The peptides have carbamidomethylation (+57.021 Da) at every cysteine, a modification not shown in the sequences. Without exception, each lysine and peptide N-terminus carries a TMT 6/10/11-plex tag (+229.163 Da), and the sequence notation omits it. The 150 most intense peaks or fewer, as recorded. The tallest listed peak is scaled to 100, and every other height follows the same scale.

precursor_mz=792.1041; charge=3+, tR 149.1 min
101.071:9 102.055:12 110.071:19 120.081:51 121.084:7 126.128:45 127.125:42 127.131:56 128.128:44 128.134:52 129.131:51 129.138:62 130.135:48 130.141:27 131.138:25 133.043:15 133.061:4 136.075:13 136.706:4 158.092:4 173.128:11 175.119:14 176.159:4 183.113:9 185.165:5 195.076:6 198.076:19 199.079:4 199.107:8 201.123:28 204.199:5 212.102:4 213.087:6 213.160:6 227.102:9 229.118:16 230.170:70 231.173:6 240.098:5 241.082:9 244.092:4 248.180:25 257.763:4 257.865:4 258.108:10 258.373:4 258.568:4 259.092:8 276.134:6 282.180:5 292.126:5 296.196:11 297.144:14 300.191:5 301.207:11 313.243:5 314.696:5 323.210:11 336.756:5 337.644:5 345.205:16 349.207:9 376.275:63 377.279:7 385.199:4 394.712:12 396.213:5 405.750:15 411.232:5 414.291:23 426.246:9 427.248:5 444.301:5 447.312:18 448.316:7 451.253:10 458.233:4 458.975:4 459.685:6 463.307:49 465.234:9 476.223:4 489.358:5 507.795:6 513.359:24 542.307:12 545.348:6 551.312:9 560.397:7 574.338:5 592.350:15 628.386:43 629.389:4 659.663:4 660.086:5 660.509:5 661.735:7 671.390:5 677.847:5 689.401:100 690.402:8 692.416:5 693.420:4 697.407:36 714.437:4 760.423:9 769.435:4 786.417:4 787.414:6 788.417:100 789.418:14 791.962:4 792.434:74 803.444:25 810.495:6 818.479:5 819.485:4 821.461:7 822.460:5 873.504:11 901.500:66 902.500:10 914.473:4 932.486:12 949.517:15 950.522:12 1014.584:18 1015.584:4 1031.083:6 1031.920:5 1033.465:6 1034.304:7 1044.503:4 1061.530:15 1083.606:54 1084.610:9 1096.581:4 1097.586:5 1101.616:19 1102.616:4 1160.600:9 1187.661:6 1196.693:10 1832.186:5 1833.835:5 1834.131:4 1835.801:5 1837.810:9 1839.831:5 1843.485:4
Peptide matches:
#1 AIVDCIISIVEENPESK, high
Modified residues: only the fixed ones
Monoisotopic mass: 2373.2867 Da
Mass error: +1.6 ppm
Backbone bonds with an ion: 16 of 16
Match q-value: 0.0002
Protein match: Coatomer subunit gamma-2 (Copg2, Q9QXK3)
Location: 416-432
Neutral mass: 2373.290 Da
Labelled peaks:
| m/z | ion |
|---|---|
| 376.275 | y1 |
| 463.307 | y2 |
| 592.350 | y3 |
| 689.401 | y4 |
| 345.205 | y4^2 |
| 803.444 | y5 |
| 932.486 | y6 |
| 1061.530 | y7 |
| 1160.600 | y8 |
| 301.207 | b1 |
| 414.291 | b2 |
| 513.359 | b3 |
| 628.386 | b4 |
| 788.417 | b5 |
| 901.500 | b6 |
| 1014.584 | b7 |
| 1101.616 | b8 |
| 574.338 | y3-H2O |
| 671.390 | y4-H2O |
| 914.473 | y6-H2O |
| 458.233 | y6-NH3^2 |
| 1044.503 | y7-NH3 |
| 1083.606 | b8-H2O |
| 1196.693 | b9-H2O |
| 760.423 | a5 |
| 873.504 | a6 |
| 173.128 | internal IS-CO |
| 183.113 | internal IS-H2O |
| 185.165 | internal IV-CO |
| 199.107 | internal PE-CO |
| 201.123 | internal IS |
| 212.102 | internal NP |
| 213.160 | internal IV |
| 227.102 | internal PE |
| 229.118 | internal VE |
| 241.082 | internal EE-H2O |
| 244.092 | internal EN |
| 259.092 | internal EE |
| 282.180 | internal SIV-H2O |
| 300.191 | internal SIV |
| 102.055 | immonium E |
| 133.043 | immonium C(cam) |
| 230.170 | tag ion |
| 126.128 | reporter |
| 127.125 | reporter |
| 127.131 | reporter |
| 128.128 | reporter |
| 128.134 | reporter |
| 129.131 | reporter |
| 129.138 | reporter |
| 130.135 | reporter |
| 130.141 | reporter |
| 131.138 | reporter |
| 231.173 | tag ion isotope |
| 377.279 | y1 isotope |
| 629.389 | b4 isotope |
| 690.402 | y4 isotope |
| 789.418 | b5 isotope |
| 902.500 | b6 isotope |
| 1015.584 | b7 isotope |
| 1084.610 | b8-H2O isotope |
| 1102.616 | b8 isotope |

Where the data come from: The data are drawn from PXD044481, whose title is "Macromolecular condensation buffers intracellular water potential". The specimen is from Mus musculus. Sample conditions: material: primary lung fibroblasts; tmt channels: control, hypoosmotic, hyperosmotic, low temperature, high temperature (duplicates) mixed in one run. Digest: trypsin. Spectra were recorded on Q Exactive using HCD fragmentation.